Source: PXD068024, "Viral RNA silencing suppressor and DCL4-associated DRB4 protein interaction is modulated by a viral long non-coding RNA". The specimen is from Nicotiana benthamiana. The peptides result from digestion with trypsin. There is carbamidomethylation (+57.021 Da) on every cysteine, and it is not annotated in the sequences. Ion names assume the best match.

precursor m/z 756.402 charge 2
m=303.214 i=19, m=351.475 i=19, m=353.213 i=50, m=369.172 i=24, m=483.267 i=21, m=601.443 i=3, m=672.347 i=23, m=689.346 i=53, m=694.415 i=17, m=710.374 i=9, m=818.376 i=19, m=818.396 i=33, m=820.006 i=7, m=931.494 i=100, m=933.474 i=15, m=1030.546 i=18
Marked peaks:
* 303.214 = y2
* 689.346 = y6
* 818.396 = y7
* 931.494 = y8
* 1030.546 = y9
* 369.172 = b3
* 694.415 = b6
ID: (pyro)-QKEIVLEGAEEKR 0.99
Modifications: cyclisation to pyroglutamate on the N-terminus
Molecular formula: C65H110N18O23
Monoisotopic mass: 1510.7991 Da
Share of listed intensity explained: 61%
Neutral mass: 1510.789 Da
Order not shown by the fragments: Q1-E3, G8-E11, K12-R13